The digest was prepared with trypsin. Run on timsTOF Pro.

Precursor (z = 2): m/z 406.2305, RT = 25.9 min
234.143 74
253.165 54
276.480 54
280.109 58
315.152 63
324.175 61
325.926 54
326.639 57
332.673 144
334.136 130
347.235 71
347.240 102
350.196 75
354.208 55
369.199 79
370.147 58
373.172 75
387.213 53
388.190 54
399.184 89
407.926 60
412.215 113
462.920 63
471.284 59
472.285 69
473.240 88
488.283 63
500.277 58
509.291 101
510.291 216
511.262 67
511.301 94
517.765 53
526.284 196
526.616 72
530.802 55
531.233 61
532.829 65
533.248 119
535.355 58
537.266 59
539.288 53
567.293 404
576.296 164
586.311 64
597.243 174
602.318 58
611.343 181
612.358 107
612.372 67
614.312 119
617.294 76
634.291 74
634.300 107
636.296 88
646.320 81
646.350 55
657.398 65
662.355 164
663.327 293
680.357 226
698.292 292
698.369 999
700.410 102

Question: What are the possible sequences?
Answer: {"ISTYISK": "99%"}

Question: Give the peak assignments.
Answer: 234.143 is y2+, 347.235 is y3+, 510.291 is y4+, 611.343 is y5+, 680.357 is y6-H2O+, 698.369 is y6+

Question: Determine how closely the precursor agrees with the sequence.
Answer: Calculated m/z 406.2316 implies an error of -2.8 ppm.

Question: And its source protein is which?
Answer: Chaperone protein HtpG (htpG, A0A4R4GFZ1), residues 338 to 344; the same sequence is also encoded elsewhere (other genes: 1).